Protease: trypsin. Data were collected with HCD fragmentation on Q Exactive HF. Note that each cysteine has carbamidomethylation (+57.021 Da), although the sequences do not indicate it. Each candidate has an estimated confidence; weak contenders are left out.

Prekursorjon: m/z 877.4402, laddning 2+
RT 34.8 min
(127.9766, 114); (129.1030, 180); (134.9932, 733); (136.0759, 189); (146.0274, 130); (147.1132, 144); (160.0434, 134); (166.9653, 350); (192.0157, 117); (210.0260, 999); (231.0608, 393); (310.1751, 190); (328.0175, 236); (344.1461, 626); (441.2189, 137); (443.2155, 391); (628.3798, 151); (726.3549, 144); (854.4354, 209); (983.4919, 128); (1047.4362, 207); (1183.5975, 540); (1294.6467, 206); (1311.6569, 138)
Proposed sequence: N(deam)DIVQSLEKAVDMYK [near certain, 98%]
Modifications: deamidation on N1
Elemental formula: C76H124N18O27S
Theoretical neutral mass: 1752.8604 Da
Matched intensity: 53%
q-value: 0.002
Order not fixed by the main ion series: N1-D2, S6-L7, A10-D12
Identified fragments: 344.15 b_3, 1183.60 y_10, 231.06 b_2, 443.22 b_4, 854.44 y_7, 1294.65 y_11-NH3, 310.18 y_2, 136.08 imm. Y, 129.10 y_1-H2O, 726.35 y_6, 147.11 y_1, 1311.66 y_11, 441.22 y_3, 983.49 y_8